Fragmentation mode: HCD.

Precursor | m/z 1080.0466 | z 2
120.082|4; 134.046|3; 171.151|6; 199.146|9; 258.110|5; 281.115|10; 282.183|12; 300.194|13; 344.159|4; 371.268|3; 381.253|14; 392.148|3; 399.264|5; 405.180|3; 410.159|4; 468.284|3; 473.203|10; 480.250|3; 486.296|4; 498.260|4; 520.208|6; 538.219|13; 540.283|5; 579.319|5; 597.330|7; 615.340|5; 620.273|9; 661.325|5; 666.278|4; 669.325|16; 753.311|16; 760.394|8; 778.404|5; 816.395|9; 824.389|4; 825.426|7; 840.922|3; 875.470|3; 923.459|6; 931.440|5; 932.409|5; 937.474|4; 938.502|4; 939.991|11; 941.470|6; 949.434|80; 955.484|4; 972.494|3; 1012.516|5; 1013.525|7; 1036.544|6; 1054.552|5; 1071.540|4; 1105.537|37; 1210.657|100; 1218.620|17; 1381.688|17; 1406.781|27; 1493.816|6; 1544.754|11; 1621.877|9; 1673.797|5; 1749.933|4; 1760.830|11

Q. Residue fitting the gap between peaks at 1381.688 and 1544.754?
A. The gap amounts to 163.066; the matching residue is tyrosine (Y) at residue mass 163.063.

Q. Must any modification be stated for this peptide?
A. No, none.

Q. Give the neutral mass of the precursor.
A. With 1.00728 as the proton mass, (m/z − 1.00728) × 2 = 2158.079 Da.

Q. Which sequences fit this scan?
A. VVTVSEYYLRPVSQQEFD
Confidence in the match: 0.99
Next best: none

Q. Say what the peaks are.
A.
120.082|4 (Imm-F); 134.046|3 (y1); 171.151|6 (a2); 199.146|9 (b2); 258.110|5 (QE internal); 281.115|10 (y2); 282.183|12 (b3-H2O); 300.194|13 (b3); 344.159|4 (SQQ internal); 371.268|3 (a4); 381.253|14 (b4-H2O); 392.148|3 (y3-H2O); 399.264|5 (b4); 405.180|3 (QEF internal); 410.159|4 (y3); 468.284|3 (b5-H2O); 473.203|10 (SQQE internal); 480.250|3 (?); 486.296|4 (b5); 498.260|4 (?); 520.208|6 (y4-H2O); 538.219|13 (y4); 540.283|5 (PVSQQ internal); 579.319|5 (?); 597.330|7 (b6-H2O); 615.340|5 (b6); 620.273|9 (?); 661.325|5 (?); 666.278|4 (y5); 669.325|16 (PVSQQE internal); 753.311|16 (y6); 760.394|8 (b7-H2O); 778.404|5 (b7); 816.395|9 (?); 824.389|4 (?); 825.426|7 (?); 840.922|3 (?); 875.470|3 (b15^2); 923.459|6 (b8-H2O); 931.440|5 (?); 932.409|5 (y8-NH3); 937.474|4 (?); 938.502|4 (?); 939.991|11 (b16^2); 941.470|6 (b8); 949.434|80 (y8); 955.484|4 (?); 972.494|3 (?); 1012.516|5 (?); 1013.525|7 (b17^2); 1036.544|6 (b9-H2O); 1054.552|5 (b9); 1071.540|4 (prec-NH3^2); 1105.537|37 (y9); 1210.657|100 (b10); 1218.620|17 (y10); 1381.688|17 (y11); 1406.781|27 (b12); 1493.816|6 (b13); 1544.754|11 (y12); 1621.877|9 (b14); 1673.797|5 (y13); 1749.933|4 (b15); 1760.830|11 (y14)

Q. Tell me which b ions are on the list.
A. b2, b3, b4, b5, b6, b7, b8, b9, b10, b12, b13, b14, b15, b16 and b17.

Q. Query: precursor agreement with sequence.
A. That is an error of +9.4 ppm, since the calculated m/z is 1080.0364.

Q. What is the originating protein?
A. G-patch domain and KOW motifs-containing protein (GPKOW, Q92917), residues 281 to 298.

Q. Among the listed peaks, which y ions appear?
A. y1, y2, y3, y4, y5, y6, y8, y9, y10, y11, y12, y13 and y14.